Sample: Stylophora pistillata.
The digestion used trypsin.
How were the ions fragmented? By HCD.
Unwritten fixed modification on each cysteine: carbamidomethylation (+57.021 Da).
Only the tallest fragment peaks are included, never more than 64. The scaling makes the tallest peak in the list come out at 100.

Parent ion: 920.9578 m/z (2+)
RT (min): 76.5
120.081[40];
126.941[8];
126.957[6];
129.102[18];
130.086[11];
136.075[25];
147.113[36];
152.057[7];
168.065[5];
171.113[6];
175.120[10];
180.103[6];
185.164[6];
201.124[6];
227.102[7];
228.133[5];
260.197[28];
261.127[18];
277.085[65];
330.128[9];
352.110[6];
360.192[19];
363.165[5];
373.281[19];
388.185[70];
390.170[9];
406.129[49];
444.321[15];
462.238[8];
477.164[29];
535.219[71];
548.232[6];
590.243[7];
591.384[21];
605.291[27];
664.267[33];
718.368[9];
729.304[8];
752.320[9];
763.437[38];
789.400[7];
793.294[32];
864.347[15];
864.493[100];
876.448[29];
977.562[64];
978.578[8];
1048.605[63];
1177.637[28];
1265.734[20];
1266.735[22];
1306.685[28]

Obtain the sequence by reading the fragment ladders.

Precursor: m/z 920.9578; charge: 2+; neutral mass: 1839.901 Da.

y series read C-terminus first; origin at water plus a proton (19.018):
y1 147.113: +128.095 = K
y2 260.197: +113.084 = L/I
y3 373.281: +113.084 = L/I
y4 444.321: +71.040 = A
y5 591.384: +147.063 = F
y7 763.437: +172.053 = a gap, perhaps D + G
y8 864.493: +101.056 = T
y9 977.562: +113.069 = L/I
y10 1048.605: +71.043 = A
y11 1177.637: +129.032 = E
y12 1306.685: +129.048 = E
Subtracting the last y ion from MH+: 534.22 = unidentified residues

b ions in order from the N-terminus, measured from a proton (1.007):
b? 388.185: +387.178 = unidentified residues
b? 535.219: +147.034 = M(+15.99)
b? 664.267: +129.048 = E
b? 793.294: +129.027 = E
b? 864.347: +71.053 = A

That gives [387.178 Da]M(+15.99)EEALT[172.053 Da]FALLK; these steps do not settle the rest. Each L may be isoleucine.

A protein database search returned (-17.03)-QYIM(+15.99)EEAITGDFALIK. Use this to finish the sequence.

The gap of 387.178 is (-17.03)-QYI, calculated 387.179.
The gap of 172.053 is GD, calculated 172.048.
Its calculated mass is 1839.896 Da, and the precursor gives 1839.901.

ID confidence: almost certain
Annotation: immonium F 120.081, y1-H2O 129.102, y1-NH3 130.086, immonium Y 136.075, y1 147.113, y2 260.197, IM(+15.99) internal 261.127, M(+15.99)E internal 277.085, EEA internal 330.128, a3 360.192, y3 373.281, b3 388.185, IM(+15.99)E internal 390.170, M(+15.99)EE internal 406.129, y4 444.321, M(+15.99)EEA internal 477.164, b4 535.219, y5 591.384, b5 664.267, y13-H2O²⁺ 718.368, b6-CH4SO 729.304, y7 763.437, b6 793.294, b7 864.347, y8 864.493, y9 977.562, y10 1048.605, y11 1177.637, y12 1306.685